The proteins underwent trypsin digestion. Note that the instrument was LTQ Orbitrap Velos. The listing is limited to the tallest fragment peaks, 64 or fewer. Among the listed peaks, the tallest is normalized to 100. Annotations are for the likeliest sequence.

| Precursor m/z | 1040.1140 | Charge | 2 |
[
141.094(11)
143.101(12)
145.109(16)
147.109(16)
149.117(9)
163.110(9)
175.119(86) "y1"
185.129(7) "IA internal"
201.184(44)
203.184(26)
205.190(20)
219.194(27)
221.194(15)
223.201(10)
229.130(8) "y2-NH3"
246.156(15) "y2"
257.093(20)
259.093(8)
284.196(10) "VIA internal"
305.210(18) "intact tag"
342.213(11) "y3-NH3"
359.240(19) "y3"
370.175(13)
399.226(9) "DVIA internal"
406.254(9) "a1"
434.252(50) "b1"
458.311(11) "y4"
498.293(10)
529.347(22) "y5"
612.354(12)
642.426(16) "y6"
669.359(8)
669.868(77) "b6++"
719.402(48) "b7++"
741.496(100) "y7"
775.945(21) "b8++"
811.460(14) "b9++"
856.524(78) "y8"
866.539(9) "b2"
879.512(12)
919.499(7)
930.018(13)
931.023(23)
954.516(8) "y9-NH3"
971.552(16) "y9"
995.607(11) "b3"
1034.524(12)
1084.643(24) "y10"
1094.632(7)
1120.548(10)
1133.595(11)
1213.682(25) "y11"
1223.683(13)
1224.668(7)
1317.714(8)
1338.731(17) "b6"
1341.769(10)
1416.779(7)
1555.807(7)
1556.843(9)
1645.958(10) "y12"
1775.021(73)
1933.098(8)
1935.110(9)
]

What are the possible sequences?
[iTRAQ8plex]-EK[iTRAQ8plex]EIDDVIAVLAR (prob. 99%)

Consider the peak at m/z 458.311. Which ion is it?
m/z 458.311 = y4; the last 4 residues (VLAR), charge 1+.